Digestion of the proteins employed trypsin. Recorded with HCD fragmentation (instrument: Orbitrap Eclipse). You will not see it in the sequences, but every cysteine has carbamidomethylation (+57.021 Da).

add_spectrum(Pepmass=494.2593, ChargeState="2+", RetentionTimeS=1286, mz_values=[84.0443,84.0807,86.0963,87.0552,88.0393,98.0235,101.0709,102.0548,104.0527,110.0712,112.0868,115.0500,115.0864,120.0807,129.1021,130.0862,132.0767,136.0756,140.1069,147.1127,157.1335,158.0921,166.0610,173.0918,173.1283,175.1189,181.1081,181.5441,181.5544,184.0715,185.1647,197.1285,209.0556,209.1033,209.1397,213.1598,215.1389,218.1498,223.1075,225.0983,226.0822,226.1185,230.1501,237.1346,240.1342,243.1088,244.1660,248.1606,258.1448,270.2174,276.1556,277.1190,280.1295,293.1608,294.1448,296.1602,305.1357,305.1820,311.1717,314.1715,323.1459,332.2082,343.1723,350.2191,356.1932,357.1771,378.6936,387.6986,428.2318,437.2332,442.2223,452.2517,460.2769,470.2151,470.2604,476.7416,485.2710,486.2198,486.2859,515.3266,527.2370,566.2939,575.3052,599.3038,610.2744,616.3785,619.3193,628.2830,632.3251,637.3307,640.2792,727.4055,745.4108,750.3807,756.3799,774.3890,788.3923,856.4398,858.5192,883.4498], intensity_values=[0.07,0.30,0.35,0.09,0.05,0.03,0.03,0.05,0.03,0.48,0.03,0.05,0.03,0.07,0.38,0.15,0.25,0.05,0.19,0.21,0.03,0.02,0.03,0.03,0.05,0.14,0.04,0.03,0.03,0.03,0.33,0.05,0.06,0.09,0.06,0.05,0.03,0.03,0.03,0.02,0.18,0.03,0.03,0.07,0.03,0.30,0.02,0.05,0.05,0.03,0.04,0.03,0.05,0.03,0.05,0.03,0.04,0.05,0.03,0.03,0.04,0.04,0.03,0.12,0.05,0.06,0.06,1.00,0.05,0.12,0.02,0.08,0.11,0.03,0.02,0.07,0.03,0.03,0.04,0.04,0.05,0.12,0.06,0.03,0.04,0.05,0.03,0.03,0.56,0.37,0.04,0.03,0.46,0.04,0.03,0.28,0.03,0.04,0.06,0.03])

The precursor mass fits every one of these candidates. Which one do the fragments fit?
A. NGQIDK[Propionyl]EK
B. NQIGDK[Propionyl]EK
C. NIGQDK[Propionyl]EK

B, that is, NQIGDK[Propionyl]EK.

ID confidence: fairly confident, 90%
Peak identities:
mz,ion
84.0443,imm E-H2O
84.0807,imm K-NH3
86.0963,imm L/I
87.0552,a1+
88.0393,imm D
101.0709,imm Q
102.0548,imm E
129.1021,y1-H2O+
130.0862,y1-NH3+
147.1127,y1+
225.0983,b2-H2O+
226.0822,b2-NH3+
243.1088,b2+
258.1448,y2-H2O+
276.1556,y2+
356.1932,b3+
357.1771,internal GDK[Propionyl]
428.2318,y7-H2O++
437.2332,y7++
460.2769,y3+
470.2604,internal IGDK[Propionyl]
486.2198,internal GDK[Propionyl]E
575.3052,y4+
632.3251,y5+
727.4055,y6-H2O+
745.4108,y6+
856.4398,y7-NH3+